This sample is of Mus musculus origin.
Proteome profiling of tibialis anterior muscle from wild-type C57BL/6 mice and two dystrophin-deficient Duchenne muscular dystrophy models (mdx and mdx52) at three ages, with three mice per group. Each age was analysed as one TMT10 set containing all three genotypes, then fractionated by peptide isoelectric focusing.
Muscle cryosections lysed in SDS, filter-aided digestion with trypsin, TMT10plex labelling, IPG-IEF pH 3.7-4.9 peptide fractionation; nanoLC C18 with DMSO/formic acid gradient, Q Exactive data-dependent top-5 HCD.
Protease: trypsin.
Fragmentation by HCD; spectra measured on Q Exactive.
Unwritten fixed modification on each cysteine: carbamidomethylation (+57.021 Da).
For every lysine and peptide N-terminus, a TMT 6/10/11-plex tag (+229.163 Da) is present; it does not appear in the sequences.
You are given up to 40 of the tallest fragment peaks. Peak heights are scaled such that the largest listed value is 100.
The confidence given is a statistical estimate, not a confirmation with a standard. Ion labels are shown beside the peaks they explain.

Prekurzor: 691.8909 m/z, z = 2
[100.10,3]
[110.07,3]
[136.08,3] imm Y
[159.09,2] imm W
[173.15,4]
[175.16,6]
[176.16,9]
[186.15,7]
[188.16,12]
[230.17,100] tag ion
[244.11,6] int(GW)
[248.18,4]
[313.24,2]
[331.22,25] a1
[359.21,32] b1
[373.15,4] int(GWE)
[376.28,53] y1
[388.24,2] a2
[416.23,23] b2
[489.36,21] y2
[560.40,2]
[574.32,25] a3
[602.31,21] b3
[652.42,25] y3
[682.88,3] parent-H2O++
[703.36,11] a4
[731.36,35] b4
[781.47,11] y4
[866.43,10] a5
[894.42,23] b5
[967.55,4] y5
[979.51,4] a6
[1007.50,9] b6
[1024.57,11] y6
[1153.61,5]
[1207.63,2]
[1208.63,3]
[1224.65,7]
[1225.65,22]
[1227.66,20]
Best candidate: EGWEYLK
Confidence in the match: 99%
Elemental formula: C60[13C]8H101N11[15N]2O17 | Calculated monoisotopic mass: 1381.7647 Da | Precursor error: +1.8 ppm | Intensity explained: 80% | Bond coverage: 6 of 6 | Protein match: MICOS complex subunit MIC13 (Micos13, Q8R404) | Species: Mus musculus | Order not shown by the fragments: none